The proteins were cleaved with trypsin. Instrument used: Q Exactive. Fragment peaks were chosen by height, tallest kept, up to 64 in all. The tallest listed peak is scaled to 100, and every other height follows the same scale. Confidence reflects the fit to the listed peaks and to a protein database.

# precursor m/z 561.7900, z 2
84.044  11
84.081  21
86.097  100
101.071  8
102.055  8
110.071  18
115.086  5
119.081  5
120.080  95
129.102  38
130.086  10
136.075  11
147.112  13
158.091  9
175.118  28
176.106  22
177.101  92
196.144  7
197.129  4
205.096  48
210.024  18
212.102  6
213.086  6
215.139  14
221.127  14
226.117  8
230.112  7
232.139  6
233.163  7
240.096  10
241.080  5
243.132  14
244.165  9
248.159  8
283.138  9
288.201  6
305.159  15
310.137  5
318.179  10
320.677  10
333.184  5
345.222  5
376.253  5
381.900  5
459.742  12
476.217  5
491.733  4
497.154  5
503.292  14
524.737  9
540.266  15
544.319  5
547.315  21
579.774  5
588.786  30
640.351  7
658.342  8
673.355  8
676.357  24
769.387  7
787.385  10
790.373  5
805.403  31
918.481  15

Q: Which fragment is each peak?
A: {"147.112": "y1 +K", "248.159": "y2 +T", "376.253": "y3 +K", "547.315": "y5 +GN", "676.357": "y6 +E", "805.403": "y7 +E", "918.481": "y8 +L", "459.742": "y8 2+", "205.096": "b2 +GF", "318.179": "b3 +L", "129.102": "y1-H2O", "130.086": "y1-NH3", "658.342": "y6-H2O", "787.385": "y7-H2O", "177.101": "a2", "215.139": "int. LE-CO", "243.132": "int. LE", "84.044": "Imm-E-H2O", "84.081": "Imm-K-NH3", "86.097": "Imm-L/I", "102.055": "Imm-E", "120.080": "Imm-F"}

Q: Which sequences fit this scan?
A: GFLEEGNKTK
Reliability: 99%

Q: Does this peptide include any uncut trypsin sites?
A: Missed cleavages: 1; C-terminal to K8.